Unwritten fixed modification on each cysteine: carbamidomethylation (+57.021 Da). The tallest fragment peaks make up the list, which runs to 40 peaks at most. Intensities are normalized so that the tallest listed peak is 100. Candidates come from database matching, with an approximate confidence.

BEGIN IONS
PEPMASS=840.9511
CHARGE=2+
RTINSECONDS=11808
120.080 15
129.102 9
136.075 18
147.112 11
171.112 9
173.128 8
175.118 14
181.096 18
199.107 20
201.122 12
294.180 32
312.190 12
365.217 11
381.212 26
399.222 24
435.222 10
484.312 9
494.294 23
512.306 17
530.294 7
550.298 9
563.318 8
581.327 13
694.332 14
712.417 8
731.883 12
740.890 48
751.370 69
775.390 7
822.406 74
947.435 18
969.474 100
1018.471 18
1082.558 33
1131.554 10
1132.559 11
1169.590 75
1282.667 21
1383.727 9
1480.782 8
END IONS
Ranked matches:
1. LSPTLSLFAGGSGQAFK (0.99)
Modifications: none
Molecular formula: C77H121N19O23
Matched intensity: 84%
Cleavages seen: 12 of 16
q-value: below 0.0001
Residues whose order the peaks leave open: L1-S2, G10-S12, G13-Q14
Fragment ions: 147.11 -> y1 +K | 294.18 -> y2 +F | 365.22 -> y3 +A | 550.30 -> y5 +GQ | 751.37 -> y8 +GGS | 822.41 -> y9 +A | 969.47 -> y10 +F | 1082.56 -> y11 +L | 1169.59 -> y12 +S | 1282.67 -> y13 +L | 1383.73 -> y14 +T | 1480.78 -> y15 +P | 740.89 -> y15++ | 201.12 -> b2 +LS | 399.22 -> b4 +PT | 512.31 -> b5 +L | 712.42 -> b7 +SL | 129.10 -> y1-H2O | 731.88 -> y15-H2O++ | 381.21 -> b4-H2O | 494.29 -> b5-H2O | 581.33 -> b6-H2O | 173.13 -> a2 | 484.31 -> a5 | 171.11 -> internal PT-CO | 181.10 -> internal PT-H2O | 199.11 -> internal PT | 312.19 -> internal PTL | 120.08 -> immonium F

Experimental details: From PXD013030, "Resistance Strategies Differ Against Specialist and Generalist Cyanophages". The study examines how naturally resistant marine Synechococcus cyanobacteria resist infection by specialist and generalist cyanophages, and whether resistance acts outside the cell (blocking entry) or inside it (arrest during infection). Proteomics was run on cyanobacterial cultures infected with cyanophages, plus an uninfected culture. Sample conditions: organism: Synechococcus; treatment: cyanophage infection. Digest: trypsin. Recorded with HCD fragmentation (instrument: Q Exactive).